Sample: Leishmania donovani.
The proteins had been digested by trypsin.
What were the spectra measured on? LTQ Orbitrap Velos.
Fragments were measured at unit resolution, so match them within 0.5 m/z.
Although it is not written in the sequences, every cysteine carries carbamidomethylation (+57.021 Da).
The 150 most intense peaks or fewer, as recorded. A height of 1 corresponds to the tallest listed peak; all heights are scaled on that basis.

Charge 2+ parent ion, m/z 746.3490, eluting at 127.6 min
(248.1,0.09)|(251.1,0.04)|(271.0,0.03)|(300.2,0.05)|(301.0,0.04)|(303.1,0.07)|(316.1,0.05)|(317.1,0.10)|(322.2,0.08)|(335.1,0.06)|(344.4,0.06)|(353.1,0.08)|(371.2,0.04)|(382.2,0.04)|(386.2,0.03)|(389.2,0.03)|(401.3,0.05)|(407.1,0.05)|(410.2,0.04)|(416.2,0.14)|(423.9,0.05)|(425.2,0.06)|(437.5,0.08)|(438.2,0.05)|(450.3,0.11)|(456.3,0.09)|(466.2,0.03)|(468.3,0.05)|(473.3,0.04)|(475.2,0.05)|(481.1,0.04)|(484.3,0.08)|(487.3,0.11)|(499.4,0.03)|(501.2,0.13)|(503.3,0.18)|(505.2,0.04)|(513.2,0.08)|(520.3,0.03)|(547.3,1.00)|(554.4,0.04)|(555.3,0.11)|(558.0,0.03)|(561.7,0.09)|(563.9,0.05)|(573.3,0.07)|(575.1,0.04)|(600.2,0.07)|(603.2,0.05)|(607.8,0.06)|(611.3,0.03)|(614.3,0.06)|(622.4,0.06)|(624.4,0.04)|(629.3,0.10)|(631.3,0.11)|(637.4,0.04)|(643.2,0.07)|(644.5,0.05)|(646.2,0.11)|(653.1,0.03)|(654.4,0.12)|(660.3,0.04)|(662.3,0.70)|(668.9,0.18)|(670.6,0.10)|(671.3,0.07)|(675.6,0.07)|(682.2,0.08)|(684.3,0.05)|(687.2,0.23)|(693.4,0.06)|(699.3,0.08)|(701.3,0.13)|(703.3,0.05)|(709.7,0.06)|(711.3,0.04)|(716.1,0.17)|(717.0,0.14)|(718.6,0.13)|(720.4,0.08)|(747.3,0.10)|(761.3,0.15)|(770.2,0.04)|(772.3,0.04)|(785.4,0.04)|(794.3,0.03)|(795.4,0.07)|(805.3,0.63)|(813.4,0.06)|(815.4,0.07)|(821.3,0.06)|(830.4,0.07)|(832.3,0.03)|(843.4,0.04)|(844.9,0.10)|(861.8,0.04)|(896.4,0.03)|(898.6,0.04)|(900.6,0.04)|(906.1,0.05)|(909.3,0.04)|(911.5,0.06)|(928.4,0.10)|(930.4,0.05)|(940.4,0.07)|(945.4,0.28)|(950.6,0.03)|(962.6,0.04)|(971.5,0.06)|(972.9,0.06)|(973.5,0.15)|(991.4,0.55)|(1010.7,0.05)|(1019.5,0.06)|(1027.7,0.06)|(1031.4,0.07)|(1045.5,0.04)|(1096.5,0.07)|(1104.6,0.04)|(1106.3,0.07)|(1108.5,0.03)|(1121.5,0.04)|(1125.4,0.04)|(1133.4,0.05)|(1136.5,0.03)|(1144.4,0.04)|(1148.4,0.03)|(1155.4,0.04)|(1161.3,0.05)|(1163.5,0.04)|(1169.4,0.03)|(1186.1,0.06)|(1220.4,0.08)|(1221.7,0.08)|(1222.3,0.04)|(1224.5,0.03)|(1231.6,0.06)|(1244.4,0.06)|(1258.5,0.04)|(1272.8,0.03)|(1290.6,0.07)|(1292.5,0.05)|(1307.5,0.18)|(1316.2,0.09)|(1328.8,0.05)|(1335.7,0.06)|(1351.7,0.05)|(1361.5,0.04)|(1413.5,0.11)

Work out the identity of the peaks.
248.1: y2, 450.3: y4, 547.3: y5, 662.3: y6, 805.3: y7, 991.4: y8, 1220.4: y10, 1307.5: y11, 654.4: y11 2+, 386.2: b4, 501.2: b5, 687.2: b6, 830.4: b7, 945.4: b8, 973.5: y8-H2O, 487.3: y8-H2O 2+, 484.3: b5-NH3, 928.4: b8-NH3, 473.3: a5

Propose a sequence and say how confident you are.
AISNDWE(me)DPMATK
Certainty: 0.90